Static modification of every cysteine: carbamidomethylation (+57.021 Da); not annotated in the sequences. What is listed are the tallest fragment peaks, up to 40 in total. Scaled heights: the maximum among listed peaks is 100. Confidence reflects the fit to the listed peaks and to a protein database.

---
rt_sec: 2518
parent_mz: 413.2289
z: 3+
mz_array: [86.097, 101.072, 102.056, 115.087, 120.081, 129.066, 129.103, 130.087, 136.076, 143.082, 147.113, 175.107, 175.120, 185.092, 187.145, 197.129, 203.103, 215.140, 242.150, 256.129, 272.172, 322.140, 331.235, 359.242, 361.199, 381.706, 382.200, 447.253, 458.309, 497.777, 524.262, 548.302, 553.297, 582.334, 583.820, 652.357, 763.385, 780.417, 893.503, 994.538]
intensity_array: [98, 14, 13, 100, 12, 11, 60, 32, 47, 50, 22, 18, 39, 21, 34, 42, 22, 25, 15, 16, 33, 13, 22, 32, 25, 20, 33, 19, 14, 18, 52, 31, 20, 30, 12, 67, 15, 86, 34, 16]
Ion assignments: y1 +R 175.120, y2 +W 361.199, y3 +Y 524.262, y4 +K 652.357, y5 +Q 780.417, y6 +I 893.503, y6^2 447.253, y7^2 +T 497.777, y8^2 +T 548.302, y9^2 +A 583.820, b2 +AA 143.082, y5-NH3 763.385, y5-NH3^2 382.200, a2 115.087, int(TT-CO) 175.107, int(TT-H2O) 185.092, int(TI-CO) 187.145, int(TI-H2O) 197.129, int(TT) 203.103, int(TI) 215.140, int(IQ) 242.150, Imm-L/I 86.097, Imm-Q 101.072, Imm-Y 136.076
Peptide: AATTIQKYWR
Assignment confidence: high, 99%
Modified residues: none | Formula: C57H88N16O15 | Mass error: +2.7 ppm | Backbone bonds with an ion: 9 of 9 | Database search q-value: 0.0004 | Species: Mus musculus

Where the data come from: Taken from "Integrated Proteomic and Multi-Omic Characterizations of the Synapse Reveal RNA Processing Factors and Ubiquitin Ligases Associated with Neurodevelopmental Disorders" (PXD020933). The study covers Homo sapiens and Mus musculus. Conditions of this sample: material: cortex; genotype: wild type; treatment: immunoprecipitation with anti-CUL3; time: adult; extract: immunoprecipitate. Digestion: trypsin. The spectra come from Q Exactive, and fragmentation was by HCD.